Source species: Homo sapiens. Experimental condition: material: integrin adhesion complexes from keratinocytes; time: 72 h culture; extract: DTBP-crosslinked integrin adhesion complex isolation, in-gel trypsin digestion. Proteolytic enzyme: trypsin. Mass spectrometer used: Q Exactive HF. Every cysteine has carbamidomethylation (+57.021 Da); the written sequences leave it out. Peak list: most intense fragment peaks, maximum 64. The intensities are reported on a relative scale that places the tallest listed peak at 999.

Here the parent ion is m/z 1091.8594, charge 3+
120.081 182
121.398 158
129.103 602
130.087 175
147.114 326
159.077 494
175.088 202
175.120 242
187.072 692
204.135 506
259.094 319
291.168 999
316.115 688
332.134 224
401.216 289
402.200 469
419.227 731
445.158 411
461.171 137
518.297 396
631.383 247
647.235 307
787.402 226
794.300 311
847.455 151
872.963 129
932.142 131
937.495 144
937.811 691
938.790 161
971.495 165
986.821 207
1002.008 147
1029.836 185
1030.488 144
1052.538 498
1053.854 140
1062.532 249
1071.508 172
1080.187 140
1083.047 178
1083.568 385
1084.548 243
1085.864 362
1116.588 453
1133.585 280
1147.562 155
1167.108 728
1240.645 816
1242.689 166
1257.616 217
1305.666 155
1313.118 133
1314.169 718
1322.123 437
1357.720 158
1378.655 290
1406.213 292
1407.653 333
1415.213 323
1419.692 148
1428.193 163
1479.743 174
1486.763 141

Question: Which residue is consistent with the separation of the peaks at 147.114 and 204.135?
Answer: gap=57.021; residue=glycine (G); residue mass=57.021

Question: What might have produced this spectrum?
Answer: DAEEW(+15.99)FFTKTEELNREVATNSELVQSGK
Assignment confidence: probable
Alternative assignments: nothing close

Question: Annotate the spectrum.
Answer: 291.168: y3, 1240.645: y22 2+, 419.227: y4, 1167.108: y21 2+, 1314.169: y23 2+, 187.072: b2, 316.115: b3, 129.103: y1-H2O, 204.135: y2, 1052.538: y19 2+, 159.077: a2, 402.200: y4-NH3, 1116.588: y20 2+, 445.158: b4, 518.297: y5, 1085.864: precursor-H2O 3+, 147.114: y1, 1415.213: y24 2+, 259.094: int(EE), 794.300: b6, 647.235: b5, 1406.213: y24-H2O 2+, 1378.655: b23 2+, 401.216: y4-H2O, 1133.585: y11, 1062.532: y10, 631.383: y6, 986.821: y25 3+, 1029.836: y26 3+, 120.081: Imm-F, 130.087: y1-NH3, 1479.743: y25 2+, 1428.193: b24 2+, 1305.666: y23-NH3 2+, 847.455: y8, 1002.008: y18 2+, 937.495: y17 2+, 461.171: int(EEW(+15.99)), 872.963: y16 2+